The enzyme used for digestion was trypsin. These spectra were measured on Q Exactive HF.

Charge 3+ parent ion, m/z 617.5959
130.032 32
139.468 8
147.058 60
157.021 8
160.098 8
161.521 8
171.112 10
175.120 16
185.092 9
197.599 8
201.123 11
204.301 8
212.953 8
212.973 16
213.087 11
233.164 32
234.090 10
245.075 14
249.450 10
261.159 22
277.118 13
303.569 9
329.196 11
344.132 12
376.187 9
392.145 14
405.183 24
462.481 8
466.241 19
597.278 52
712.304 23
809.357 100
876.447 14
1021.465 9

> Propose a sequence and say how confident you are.
FLDEFESC[Propionamide]PDMYQR [confident]

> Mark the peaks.
175.12 = y1; 185.09 = internal PD-CO; 213.09 = internal PD; 233.16 = a2; 245.08 = internal DE; 261.16 = b2; 277.12 = internal EF; 376.19 = b3; 392.15 = internal DEF; 405.18 = y6^2; 466.24 = y3; 597.28 = y4; 712.30 = y5; 809.36 = y6

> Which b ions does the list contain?
b2 and b3.

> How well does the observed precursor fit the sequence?
m/z (calc) = 617.5957; error = +0.4 ppm.

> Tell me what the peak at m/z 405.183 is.
The signal at m/z 405.183 is annotated y6^2: the last 6 residues (PDMYQR), charge 2+.

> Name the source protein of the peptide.
Gamma-glutamylaminecyclotransferase (GGACT, Q0VFX9), residues 102 to 115.